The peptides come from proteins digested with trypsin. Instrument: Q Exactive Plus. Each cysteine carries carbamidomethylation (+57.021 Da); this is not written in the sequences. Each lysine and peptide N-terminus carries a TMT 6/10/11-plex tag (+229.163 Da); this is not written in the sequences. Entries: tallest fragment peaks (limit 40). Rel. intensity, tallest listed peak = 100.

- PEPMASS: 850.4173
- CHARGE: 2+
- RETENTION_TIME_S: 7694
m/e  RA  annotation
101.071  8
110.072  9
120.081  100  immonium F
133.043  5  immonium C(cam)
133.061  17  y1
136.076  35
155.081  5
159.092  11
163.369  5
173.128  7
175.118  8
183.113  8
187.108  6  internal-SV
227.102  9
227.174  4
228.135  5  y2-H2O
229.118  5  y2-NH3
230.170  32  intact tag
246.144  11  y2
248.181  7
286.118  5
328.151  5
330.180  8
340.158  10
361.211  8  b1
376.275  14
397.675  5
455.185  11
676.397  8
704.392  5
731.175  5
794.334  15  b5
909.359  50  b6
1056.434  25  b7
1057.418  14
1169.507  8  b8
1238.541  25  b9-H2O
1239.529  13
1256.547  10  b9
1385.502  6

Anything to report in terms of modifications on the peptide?
No modifications to list.

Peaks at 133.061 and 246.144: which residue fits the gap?
Gap: 113.083 | Match: leucine or isoleucine (L/I) | Residue mass: 113.084

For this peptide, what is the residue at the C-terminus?
N, that is, asparagine.

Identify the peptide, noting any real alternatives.
1) MSCADDFLSVVLN: near certain, 99%

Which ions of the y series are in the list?
y1 and y2.